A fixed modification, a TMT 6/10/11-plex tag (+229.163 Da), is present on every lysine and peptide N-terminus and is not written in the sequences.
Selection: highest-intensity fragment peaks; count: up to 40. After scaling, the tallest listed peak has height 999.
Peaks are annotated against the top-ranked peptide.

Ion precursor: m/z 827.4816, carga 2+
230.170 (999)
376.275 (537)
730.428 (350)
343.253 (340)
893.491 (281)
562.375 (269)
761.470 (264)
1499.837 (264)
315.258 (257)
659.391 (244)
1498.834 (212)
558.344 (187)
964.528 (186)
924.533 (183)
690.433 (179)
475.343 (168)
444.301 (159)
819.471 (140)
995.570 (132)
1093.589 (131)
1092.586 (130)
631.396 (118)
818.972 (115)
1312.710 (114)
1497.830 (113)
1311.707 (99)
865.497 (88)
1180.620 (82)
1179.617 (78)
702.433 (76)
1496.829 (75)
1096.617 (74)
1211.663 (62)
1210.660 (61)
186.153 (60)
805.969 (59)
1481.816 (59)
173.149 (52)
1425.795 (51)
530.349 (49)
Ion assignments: 376.275 = y1+ | 475.343 = y2+ | 562.375 = y3+ | 690.433 = y4+ | 761.470 = y5+ | 924.533 = y6+ | 995.570 = y7+ | 1096.617 = y8+ | 1210.660 = y9+ | 1311.707 = y10+ | 343.253 = b1+ | 444.301 = b2+ | 558.344 = b3+ | 659.391 = b4+ | 730.428 = b5+ | 893.491 = b6+ | 964.528 = b7+ | 1092.586 = b8+ | 1179.617 = b9+ | 315.258 = a1+ | 530.349 = a3+ | 631.396 = a4+ | 702.433 = a5+ | 865.497 = a6+ | 818.972 = precursor-NH3++ | 230.170 = whole tag | 819.471 = precursor-NH3++ iso1 | 1093.589 = b8+ iso1 | 1180.620 = b9+ iso1 | 1211.663 = y9+ iso1 | 1312.710 = y10+ iso1
Top candidate: LTNTAYAQSVK (prob. 99%)
PTMs: only the fixed ones
Theoretical neutral mass: 1652.9503 Da
Mass error: -1.0 ppm
Intensity explained: 87%

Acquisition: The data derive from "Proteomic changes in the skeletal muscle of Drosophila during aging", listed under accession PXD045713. Organism(s): Drosophila melanogaster. Conditions of this sample: run type: fraction series; strain: w1118; material: thorax (skeletal muscle), male; mixed conditions: age 1 week and 8 weeks; fraction: 2. Enzymatic digestion was performed using trypsin. Instrument: Orbitrap Fusion (fragmentation by HCD).